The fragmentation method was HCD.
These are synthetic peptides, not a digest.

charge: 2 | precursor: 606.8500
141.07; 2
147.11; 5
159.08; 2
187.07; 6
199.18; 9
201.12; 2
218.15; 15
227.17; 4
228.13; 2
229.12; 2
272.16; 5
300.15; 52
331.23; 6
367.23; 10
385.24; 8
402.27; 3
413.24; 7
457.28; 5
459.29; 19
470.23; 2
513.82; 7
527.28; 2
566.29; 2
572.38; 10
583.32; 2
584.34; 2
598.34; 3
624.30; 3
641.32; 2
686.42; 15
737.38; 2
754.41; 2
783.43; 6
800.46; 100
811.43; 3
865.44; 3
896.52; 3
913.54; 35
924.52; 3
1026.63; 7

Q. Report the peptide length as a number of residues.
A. Residue count: 12.

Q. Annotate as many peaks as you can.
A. 147.11 (y1 +K), 218.15 (y2 +A), 331.23 (y3 +I), 402.27 (y4 +A), 459.29 (y5 +G), 572.38 (y6 +L), 686.42 (y7 +N), 800.46 (y8 +N), 913.54 (y9 +I), 457.28 (y9^2), 1026.63 (y10 +L), 513.82 (y10^2), 187.07 (b2 +AD), 300.15 (b3 +L), 413.24 (b4 +I), 527.28 (b5 +N), 641.32 (b6 +N), 754.41 (b7 +L), 811.43 (b8 +G), 201.12 (y2-NH3), 385.24 (y4-NH3), 783.43 (y8-NH3), 896.52 (y9-NH3), 624.30 (b6-NH3), 737.38 (b7-NH3), 865.44 (b9-NH3), 159.08 (a2), 272.16 (a3), 598.34 (precursor-NH3^2), 199.18 (int(LI-CO)), 227.17 (int(LI)), 228.13 (int(IN)), 229.12 (int(DL))

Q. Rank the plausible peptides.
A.
1) ADLINNLGAIAK [99%]

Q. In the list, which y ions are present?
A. y1, y2, y3, y4, y5, y6, y7, y8, y9 and y10.

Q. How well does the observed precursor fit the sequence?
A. theoretical_mz=606.8510; error=-1.6 ppm.

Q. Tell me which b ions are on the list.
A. b2, b3, b4, b5, b6, b7 and b8.

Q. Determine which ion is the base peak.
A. The ion at m/z 800.46 is y8, corresponding to the last 8 residues (NNLGAIAK), charge 1+.